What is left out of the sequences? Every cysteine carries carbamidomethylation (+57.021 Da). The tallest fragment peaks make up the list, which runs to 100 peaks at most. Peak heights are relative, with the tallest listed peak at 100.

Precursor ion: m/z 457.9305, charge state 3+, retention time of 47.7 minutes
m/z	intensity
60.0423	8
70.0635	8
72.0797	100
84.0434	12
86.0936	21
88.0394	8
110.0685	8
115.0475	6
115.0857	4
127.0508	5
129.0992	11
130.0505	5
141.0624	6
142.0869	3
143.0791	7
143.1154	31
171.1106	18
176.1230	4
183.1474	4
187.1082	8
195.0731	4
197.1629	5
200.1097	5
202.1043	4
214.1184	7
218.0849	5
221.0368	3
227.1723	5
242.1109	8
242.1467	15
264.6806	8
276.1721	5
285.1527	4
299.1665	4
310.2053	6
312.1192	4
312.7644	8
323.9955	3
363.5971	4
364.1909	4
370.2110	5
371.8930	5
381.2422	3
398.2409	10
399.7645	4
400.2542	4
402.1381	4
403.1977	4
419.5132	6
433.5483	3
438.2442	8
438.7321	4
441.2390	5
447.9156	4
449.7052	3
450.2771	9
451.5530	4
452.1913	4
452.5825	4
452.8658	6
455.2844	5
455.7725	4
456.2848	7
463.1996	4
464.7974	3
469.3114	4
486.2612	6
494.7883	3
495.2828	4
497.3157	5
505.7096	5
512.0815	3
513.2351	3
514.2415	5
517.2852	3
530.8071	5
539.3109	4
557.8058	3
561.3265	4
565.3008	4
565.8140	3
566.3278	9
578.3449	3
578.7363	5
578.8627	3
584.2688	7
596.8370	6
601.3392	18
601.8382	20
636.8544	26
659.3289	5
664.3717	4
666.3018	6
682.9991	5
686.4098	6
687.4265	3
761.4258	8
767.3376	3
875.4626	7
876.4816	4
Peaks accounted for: imm P (70.0635); imm V (72.0797); imm L/I (86.0936); imm D (88.0394); internal-AA-CO (115.0857); internal-AA (143.0791); a2 (143.1154); b2 (171.1106); internal-AAA (214.1184); b3 (242.1467); internal-AAAA (285.1527); internal-ALN (299.1665); y7++ (438.2442); y3 (450.2771); a6 (469.3114); y8-NH3++ (486.2612); y8++ (494.7883); b6 (497.3157); y4 (565.3008); y10++ (565.8140); y11++ (601.3392); y11++ 13C (601.8382); y12++ (636.8544); y5 (664.3717); y6 (761.4258); y7 (875.4626)
Candidates:
- VAAAALNPVDFKR, favoured
- VAAAAINPVDFKR, outside chance

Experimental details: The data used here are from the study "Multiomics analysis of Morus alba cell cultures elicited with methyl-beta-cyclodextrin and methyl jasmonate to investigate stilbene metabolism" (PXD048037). This one is from Morus alba. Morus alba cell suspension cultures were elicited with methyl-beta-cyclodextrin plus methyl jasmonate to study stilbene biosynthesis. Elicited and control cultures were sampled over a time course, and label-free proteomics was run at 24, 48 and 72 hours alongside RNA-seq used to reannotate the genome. Protein cleavage by trypsin. Run on 6550 iFunnel Q-TOF LC/MS, fragmented with CID.